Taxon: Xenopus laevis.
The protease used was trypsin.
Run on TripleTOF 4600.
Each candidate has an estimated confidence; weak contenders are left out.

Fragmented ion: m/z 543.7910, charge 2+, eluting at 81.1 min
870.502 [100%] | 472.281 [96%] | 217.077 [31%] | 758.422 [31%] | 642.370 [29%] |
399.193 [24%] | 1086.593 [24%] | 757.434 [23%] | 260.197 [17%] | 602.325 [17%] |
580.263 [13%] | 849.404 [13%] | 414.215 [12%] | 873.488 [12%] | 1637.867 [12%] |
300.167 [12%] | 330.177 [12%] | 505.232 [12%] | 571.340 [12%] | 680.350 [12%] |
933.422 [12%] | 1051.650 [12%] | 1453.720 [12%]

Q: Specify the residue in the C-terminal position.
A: K, lysine.

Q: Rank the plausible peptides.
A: SELDAVPDIK (99%)

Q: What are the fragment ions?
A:
mz,ion
260.197,y2
472.281,y4
571.340,y5
642.370,y6
870.502,y8

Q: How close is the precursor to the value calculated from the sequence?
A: The calculated m/z comes out at 543.7875, for an error of +6.4 ppm.

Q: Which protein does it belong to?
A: RNA helicase (XELAEV_18012344mg, A0A974DNL4), residues 883 to 892; the same sequence is also encoded elsewhere (other genes: 1).

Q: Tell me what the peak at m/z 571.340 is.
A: The peak at m/z 571.340 comes from y5, that is, the last 5 residues (VPDIK), charge 1+.

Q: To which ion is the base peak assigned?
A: m/z 870.502 represents y8, namely the last 8 residues (LDAVPDIK), charge 1+.